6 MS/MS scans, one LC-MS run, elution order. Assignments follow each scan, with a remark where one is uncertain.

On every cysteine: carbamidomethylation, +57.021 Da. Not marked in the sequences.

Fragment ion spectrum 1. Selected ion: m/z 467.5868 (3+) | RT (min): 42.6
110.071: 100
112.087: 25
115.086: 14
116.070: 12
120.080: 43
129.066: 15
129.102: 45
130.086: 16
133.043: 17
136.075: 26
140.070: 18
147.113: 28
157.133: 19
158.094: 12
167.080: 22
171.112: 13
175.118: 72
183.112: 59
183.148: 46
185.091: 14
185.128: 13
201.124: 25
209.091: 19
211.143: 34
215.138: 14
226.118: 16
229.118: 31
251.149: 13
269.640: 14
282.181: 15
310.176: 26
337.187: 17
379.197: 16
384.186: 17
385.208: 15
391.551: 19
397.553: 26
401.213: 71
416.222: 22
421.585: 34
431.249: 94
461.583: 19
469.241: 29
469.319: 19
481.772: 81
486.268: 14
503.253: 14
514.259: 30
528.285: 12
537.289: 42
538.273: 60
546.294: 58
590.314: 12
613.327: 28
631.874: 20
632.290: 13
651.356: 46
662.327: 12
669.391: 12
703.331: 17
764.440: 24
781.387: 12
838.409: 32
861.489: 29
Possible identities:
* [Glu->pyro-Glu]-EVVETPLLHPER | 0.60
* other | 0.40
Assignments: {"imm(H)": 110.071, "imm(R-NH3)": 112.087, "y1-NH3": 158.094, "y1": 175.118, "a2": 183.112, "internal PL-CO": 183.148, "internal VE-CO": 201.124, "internal PL": 211.143, "internal VE": 229.118, "internal LH": 251.149, "y4 2+": 269.640, "a3": 282.181, "b3": 310.176, "y3-NH3": 384.186, "y10 3+": 397.553, "y3": 401.213, "y7 2+": 431.249, "precursor-H2O 3+": 461.583, "y8 2+": 481.772, "y9-H2O 2+": 537.289, "y4": 538.273, "y9 2+": 546.294, "y5": 651.356, "y6": 764.440, "y7": 861.489}

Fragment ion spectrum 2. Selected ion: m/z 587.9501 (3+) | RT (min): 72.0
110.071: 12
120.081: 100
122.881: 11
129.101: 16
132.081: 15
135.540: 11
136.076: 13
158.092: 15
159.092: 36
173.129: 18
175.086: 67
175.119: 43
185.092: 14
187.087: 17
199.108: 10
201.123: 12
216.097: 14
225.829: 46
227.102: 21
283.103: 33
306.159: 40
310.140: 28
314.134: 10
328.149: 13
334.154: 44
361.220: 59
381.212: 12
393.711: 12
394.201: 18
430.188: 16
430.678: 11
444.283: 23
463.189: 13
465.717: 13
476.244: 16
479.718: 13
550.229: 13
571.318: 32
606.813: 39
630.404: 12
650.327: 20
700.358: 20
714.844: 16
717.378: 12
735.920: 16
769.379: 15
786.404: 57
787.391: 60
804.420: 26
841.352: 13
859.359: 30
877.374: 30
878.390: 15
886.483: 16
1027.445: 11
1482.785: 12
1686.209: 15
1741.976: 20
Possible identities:
* FWESPETVS[Dehydrated]QLDSVR | 0.55
* FWESPET[Dehydrated]VSQLDSVR | 0.20
* FWESPE[Dehydrated]TVSQLDSVR | 0.10
Assignments for the leading candidate: {"imm(F)": 120.081, "y1-NH3": 158.092, "imm(W)": 159.092, "internal TV-CO": 173.129, "y1": 175.119, "internal SP": 185.092, "internal PE-CO": 199.108, "internal TV": 201.123, "internal PE": 227.102, "a2": 306.159, "internal PET-H2O": 310.140, "internal ESP": 314.134, "internal PET": 328.149, "b2": 334.154, "y3": 361.220, "y7 2+": 393.711, "b3": 463.189, "y4": 476.244, "b4": 550.229, "y5-H2O": 571.318, "y11 2+": 606.813, "y12 2+": 650.327, "y6-NH3": 700.358, "y13 2+": 714.844, "y6": 717.378, "y7-NH3": 769.379, "y7": 786.404, "b7-H2O": 859.359, "b7": 877.374, "b9-H2O": 1027.445}

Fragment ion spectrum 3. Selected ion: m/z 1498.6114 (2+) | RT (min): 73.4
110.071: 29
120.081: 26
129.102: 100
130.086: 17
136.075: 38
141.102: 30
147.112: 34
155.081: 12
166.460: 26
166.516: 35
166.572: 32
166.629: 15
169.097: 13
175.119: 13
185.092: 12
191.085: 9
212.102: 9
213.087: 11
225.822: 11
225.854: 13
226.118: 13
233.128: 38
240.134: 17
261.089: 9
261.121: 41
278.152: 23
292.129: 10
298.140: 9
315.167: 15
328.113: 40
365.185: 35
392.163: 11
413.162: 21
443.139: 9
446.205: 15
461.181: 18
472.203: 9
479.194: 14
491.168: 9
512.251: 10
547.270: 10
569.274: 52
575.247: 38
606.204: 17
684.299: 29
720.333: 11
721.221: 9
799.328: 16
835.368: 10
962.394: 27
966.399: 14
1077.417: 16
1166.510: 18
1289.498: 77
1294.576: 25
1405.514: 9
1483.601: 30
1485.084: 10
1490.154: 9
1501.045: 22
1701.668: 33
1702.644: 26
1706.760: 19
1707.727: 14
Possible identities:
* MEKGEPYMSIQPAEDPDDYDDGFSMK with an M+1 precursor | 0.99
Assignments: {"imm(F)": 120.081, "y1-H2O": 129.102, "y1-NH3": 130.086, "imm(Y)": 136.075, "internal PA-CO": 141.102, "y1": 147.112, "internal PA": 169.097, "internal DP-CO": 185.092, "internal DP": 213.087, "internal QP": 226.118, "internal PY-CO": 233.128, "b2": 261.089, "internal PY": 261.121, "y2": 278.152, "internal GFS": 292.129, "internal PAE": 298.140, "internal EKG": 315.167, "internal DPD": 328.113, "y3": 365.185, "internal PYM": 392.163, "internal PAED": 413.162, "internal DPDD": 443.139, "b4": 446.205, "internal PYMS": 479.194, "y4": 512.251, "y5": 569.274, "b5": 575.247, "internal PDDYD": 606.204, "y6": 684.299, "internal PYMSIQ": 720.333, "y7": 799.328, "b7": 835.368, "y8": 962.394, "b8": 966.399, "y9": 1077.417, "b10": 1166.510, "y11": 1289.498, "b11": 1294.576, "y15": 1701.668}

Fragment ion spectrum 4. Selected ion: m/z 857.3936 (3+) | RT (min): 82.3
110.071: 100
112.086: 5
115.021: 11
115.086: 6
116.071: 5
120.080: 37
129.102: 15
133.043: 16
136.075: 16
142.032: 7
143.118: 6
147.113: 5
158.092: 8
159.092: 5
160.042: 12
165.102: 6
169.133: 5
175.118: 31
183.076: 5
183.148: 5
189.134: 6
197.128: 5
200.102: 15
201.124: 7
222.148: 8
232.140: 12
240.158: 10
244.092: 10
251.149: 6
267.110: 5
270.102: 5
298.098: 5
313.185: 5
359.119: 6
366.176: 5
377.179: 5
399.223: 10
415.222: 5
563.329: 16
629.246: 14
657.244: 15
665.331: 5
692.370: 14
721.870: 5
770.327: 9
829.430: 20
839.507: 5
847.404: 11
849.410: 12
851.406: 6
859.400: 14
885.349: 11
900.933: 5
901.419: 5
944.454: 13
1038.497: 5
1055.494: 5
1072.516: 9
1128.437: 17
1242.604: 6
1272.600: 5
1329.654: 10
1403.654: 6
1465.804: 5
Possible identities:
* [Glu->pyro-Glu]-ETFCHLDQDISGLQDHEFQIR | 0.65
* other | 0.35
Assignments: {"imm(H)": 110.071, "imm(R-NH3)": 112.086, "imm(F)": 120.080, "imm(C(cam))": 133.043, "y1-NH3": 158.092, "y1": 175.118, "internal IS": 201.124, "internal DQ": 244.092, "internal HL": 251.149, "internal HE": 267.110, "internal CH-CO": 270.102, "internal CH": 298.098, "internal DQD": 359.119, "internal HLD": 366.176, "y6 2+": 415.222, "y4": 563.329, "a5": 629.246, "b5": 657.244, "y11 2+": 665.331, "y5": 692.370, "y12 2+": 721.870, "b6": 770.327, "y6": 829.430, "b7": 885.349, "y15 2+": 900.933, "y7": 944.454, "y8-NH3": 1055.494, "y8": 1072.516, "b9": 1128.437, "y11": 1329.654}

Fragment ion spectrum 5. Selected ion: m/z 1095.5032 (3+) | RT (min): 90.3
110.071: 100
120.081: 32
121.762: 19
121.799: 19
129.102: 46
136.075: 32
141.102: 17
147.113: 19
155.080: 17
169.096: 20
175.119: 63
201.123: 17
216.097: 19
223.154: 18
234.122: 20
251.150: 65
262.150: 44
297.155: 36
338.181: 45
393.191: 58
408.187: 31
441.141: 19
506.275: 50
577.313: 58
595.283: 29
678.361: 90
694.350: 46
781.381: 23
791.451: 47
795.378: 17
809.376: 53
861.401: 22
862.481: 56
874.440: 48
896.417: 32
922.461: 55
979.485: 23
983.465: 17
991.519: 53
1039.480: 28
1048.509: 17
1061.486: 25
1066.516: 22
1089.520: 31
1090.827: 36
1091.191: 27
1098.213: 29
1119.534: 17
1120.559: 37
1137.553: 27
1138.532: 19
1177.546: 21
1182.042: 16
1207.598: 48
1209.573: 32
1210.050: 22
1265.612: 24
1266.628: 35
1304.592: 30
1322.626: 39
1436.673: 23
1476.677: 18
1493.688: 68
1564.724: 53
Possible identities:
* LHSQEVDLGSAQGD[Dehydrated]GLMAGNDSEEALTALMSR | 0.85
* other | 0.15
Assignments: {"imm(H)": 110.071, "y1": 175.119, "internal SQ": 216.097, "a2": 223.154, "b2": 251.150, "y2": 262.150, "b3": 338.181, "y3": 393.191, "y4": 506.275, "y5": 577.313, "b5": 595.283, "y6": 678.361, "b6": 694.350, "a7": 781.381, "y7": 791.451, "b16 2+": 795.378, "b7": 809.376, "y8": 862.481, "b18 2+": 896.417, "b8": 922.461, "b9": 979.485, "y9": 991.519, "b10-H2O": 1048.509, "b10": 1066.516, "b11-H2O": 1119.534, "y10": 1120.559, "b11": 1137.553, "y24 2+": 1182.042, "y11": 1207.598, "b12": 1265.612, "b13": 1322.626, "y13": 1436.673, "b15": 1476.677, "y14": 1493.688, "y15": 1564.724}

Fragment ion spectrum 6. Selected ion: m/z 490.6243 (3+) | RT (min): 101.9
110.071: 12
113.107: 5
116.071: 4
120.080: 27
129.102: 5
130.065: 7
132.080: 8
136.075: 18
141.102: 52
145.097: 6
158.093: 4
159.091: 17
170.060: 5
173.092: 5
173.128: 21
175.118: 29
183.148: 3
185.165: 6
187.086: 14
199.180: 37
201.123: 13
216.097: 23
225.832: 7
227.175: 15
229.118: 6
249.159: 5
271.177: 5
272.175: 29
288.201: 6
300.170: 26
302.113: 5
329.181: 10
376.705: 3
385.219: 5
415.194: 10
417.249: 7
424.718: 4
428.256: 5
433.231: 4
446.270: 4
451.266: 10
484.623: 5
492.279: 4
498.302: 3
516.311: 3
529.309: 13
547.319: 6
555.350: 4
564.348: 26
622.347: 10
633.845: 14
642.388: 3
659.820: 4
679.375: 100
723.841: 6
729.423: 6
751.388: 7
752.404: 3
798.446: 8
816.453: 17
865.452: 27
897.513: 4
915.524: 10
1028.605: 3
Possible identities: unassigned

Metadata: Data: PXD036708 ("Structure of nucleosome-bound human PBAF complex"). The sample was sourced from Homo sapiens. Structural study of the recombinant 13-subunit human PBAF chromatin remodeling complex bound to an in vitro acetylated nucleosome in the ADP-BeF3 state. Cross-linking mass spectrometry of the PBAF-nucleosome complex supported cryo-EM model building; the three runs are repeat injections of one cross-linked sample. Sample details: strain: Expi293F; material: purified recombinant PBAF complex bound to acetylated nucleosome; treatment: DSS cross-linking with ADP-BeF3. Protease used: trypsin. Acquisition details: instrument Q Exactive, fragmentation HCD.